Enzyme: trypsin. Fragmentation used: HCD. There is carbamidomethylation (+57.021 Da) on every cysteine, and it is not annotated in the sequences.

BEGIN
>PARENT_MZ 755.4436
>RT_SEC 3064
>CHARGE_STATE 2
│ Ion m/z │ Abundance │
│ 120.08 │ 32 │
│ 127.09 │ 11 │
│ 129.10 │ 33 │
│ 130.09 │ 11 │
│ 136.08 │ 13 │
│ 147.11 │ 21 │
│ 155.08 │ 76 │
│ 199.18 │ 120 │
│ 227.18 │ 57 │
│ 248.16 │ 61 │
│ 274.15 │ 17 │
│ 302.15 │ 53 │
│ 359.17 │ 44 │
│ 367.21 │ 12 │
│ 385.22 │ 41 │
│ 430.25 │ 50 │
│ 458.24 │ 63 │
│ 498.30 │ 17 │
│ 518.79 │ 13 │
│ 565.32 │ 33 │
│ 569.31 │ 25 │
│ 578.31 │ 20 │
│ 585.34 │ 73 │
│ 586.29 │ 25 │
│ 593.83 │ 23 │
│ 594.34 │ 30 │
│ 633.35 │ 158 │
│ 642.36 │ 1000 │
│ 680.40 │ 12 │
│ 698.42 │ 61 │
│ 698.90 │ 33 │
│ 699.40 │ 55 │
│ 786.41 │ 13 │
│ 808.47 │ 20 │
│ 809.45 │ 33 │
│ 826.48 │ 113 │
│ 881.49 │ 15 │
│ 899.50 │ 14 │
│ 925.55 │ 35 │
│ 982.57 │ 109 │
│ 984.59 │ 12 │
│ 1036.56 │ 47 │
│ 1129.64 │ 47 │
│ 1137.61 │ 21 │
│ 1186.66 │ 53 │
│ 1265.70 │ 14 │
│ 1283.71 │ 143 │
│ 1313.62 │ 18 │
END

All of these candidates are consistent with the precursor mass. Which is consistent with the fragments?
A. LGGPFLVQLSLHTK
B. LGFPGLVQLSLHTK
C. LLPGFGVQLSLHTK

Option C: LLPGFGVQLSLHTK. The matched b and y ions number 9 for A, 9 for B and 17 for C.

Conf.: firm, 99%
Peak assignments: F immonium at 120.08; int PG-CO at 127.09; y1-H2O at 129.10; y1-NH3 at 130.09; y1 at 147.11; int PG at 155.08; a2 at 199.18; b2 at 227.18; y2 at 248.16; int PGF at 302.15; int PGFG at 359.17; y3-H2O at 367.21; y3 at 385.22; int PGFGV at 458.24; y4 at 498.30; y10++ at 565.32; b6 at 585.34; y11++ at 593.83; y11++ iso1 at 594.34; y12-H2O++ at 633.35; y12++ at 642.36; y6-H2O at 680.40; y6 at 698.42; y13++ at 698.90; y13++ iso1 at 699.40; y7-H2O at 808.47; y7-NH3 at 809.45; y7 at 826.48; b9 at 925.55; y9 at 982.57; y10 at 1129.64; y11 at 1186.66; y12-H2O at 1265.70; y12 at 1283.71